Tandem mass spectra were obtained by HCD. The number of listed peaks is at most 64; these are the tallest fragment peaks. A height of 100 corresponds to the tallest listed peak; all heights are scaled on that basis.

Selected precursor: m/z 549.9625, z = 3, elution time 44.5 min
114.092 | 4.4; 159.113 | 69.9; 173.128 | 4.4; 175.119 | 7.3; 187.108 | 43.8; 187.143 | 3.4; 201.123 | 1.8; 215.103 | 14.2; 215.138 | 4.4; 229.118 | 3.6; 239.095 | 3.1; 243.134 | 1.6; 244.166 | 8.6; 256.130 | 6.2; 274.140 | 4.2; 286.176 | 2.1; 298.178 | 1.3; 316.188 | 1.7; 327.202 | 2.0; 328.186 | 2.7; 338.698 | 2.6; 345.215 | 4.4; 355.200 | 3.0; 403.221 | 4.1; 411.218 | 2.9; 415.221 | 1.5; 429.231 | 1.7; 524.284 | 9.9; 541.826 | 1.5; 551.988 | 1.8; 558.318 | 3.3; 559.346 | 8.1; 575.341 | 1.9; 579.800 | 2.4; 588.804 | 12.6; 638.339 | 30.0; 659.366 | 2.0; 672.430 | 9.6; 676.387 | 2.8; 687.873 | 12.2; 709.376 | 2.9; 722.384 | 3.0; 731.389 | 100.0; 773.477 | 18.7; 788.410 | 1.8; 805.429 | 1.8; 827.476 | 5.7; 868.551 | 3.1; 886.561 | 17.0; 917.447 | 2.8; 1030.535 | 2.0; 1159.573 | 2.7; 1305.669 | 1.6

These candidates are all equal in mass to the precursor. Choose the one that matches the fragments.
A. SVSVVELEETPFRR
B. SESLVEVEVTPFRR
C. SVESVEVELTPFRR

Candidate A.

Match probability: 99%
Annotated peaks: a2 = 159.113, y1 = 175.119, b2 = 187.108, int(VE-CO) = 201.123, int(EL-CO) = 215.138, int(VE) = 229.118, int(EL) = 243.134, b3-H2O = 256.130, b3 = 274.140, int(VSV) = 286.176, int(VVE) = 328.186, y5²⁺ = 338.698, b4-H2O = 355.200, y6²⁺ = 403.221, int(SVVE) = 415.221, y8²⁺ = 524.284, y4-NH3 = 558.318, y4 = 575.341, y9-H2O²⁺ = 579.800, y9²⁺ = 588.804, y10²⁺ = 638.339, y5-NH3 = 659.366, y5 = 676.387, y11²⁺ = 687.873, y12-H2O²⁺ = 722.384, y12²⁺ = 731.389, y6-NH3 = 788.410, y6 = 805.429, y7-NH3 = 917.447, y8-NH3 = 1030.535, y9-NH3 = 1159.573